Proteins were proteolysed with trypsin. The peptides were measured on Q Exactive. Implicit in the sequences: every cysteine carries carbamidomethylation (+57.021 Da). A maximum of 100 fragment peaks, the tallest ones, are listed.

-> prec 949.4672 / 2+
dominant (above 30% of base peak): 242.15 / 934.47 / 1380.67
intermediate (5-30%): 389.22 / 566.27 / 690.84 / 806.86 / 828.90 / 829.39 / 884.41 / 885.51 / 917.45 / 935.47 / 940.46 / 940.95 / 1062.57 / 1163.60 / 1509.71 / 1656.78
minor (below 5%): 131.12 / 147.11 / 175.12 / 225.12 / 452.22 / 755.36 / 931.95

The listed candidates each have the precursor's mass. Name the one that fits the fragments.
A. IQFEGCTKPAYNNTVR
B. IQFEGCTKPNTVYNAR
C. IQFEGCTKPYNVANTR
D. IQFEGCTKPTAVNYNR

Candidate D: IQFEGCTKPTAVNYNR.

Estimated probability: 99%
Fragment assignments:
y(8)+ 934.47
y(12)+ 1380.67
b(2)+ 242.15
y(14)++ 828.90
y(14)+ 1656.78
y(4)+ 566.27
y(9)+ 1062.57
y(13)+ 1509.71
y(10)+ 1163.60
y(12)++ 690.84
b(3)+ 389.22
y(8)-NH3+ 917.45
y(15)-NH3++ 884.41
precursor-H2O++ 940.46
precursor-NH3++ 940.95
b(2)-NH3+ 225.12
y(3)+ 452.22
y(13)++ 755.36
y(1)+ 175.12